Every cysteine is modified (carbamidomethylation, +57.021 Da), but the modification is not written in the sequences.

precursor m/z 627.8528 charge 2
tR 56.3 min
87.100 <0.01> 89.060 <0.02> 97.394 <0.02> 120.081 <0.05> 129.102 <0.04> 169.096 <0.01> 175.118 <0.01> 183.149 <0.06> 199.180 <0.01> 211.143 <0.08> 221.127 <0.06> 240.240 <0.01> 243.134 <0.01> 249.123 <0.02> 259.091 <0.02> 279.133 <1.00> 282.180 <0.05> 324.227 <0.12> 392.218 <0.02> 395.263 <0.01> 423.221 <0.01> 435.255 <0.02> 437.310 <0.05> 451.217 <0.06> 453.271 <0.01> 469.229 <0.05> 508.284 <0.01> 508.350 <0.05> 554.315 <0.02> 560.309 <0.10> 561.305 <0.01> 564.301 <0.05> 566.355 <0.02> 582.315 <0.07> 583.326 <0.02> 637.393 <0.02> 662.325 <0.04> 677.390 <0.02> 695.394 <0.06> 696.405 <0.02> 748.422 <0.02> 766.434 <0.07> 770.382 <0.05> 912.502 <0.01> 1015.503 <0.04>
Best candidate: EEPILLAPIPY
Match confidence: 99%
Elemental formula: C61H95N11O17
Calculated mass: 1253.6907 Da
Precursor mass error: +0.2 ppm
Cleavages seen: 7 of 10
Protein: Large ribosomal subunit protein eL21 (NEZAVI_LOCUS5295, A0A9P0H4K8)
Protein positions: 145-155
Organism: Nezara viridula
Measured neutral mass: 1253.691 Da
Residues whose order the peaks leave open: P3-I4, P10-Y11
Fragment matches:
169.096	int. AP
183.149	int. PI-CO
211.143	int. PI
259.091	b2
279.133	y2
282.180	int. LAP
324.227	int. PIL
392.218	y3
395.263	int. LLAP
437.310	int. PILL
451.217	b4-H2O
453.271	int. EPIL
469.229	b4
508.350	int. PILLA
554.315	a5
560.309	y5
564.301	b5-H2O
582.315	b5
677.390	b6-H2O
695.394	b6
748.422	b7-H2O
766.434	b7

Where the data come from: The sample comes from Nezara viridula. Sample conditions: material: salivary glands; sex and stage: mature female; extract: soluble protein extract, trypsin digest. Digest: trypsin. Spectrometer: Q Exactive Plus.